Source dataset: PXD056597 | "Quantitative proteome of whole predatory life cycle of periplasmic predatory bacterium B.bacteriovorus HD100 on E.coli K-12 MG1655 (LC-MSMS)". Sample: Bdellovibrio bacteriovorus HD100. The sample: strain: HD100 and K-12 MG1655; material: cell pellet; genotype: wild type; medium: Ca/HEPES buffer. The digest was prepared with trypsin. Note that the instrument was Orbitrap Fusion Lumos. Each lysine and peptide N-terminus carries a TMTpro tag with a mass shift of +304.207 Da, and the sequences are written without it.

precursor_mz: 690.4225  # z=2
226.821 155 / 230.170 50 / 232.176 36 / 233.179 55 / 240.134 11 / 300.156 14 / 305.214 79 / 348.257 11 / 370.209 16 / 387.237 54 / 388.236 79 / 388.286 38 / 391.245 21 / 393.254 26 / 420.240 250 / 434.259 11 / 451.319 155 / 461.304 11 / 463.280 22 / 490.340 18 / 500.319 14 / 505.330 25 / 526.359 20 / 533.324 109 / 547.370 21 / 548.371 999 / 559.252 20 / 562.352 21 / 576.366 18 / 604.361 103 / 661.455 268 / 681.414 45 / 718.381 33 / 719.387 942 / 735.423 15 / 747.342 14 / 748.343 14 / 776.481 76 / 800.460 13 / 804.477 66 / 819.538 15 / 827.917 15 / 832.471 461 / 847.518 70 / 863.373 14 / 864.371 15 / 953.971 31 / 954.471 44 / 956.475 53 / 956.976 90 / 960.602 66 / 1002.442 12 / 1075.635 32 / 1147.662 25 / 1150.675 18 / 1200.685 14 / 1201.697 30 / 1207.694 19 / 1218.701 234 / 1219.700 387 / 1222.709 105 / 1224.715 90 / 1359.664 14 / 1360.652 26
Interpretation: DLADIPK
Confidence: possible
Other possibilities: DIADIPK (possible)
Mass alone cannot separate the I and L versions.
Assignments for the leading candidate: 548.371 y2, 719.387 b4, 832.471 b5, 661.455 y3, 420.240 b1, 451.319 y1, 533.324 b2, 604.361 b3, 305.214 tag ion, 776.481 y4, 847.518 y5, 804.477 a5, 960.602 y6, 681.414 parent-H2O++, 505.330 a2, 576.366 a3, 300.156 int(LAD)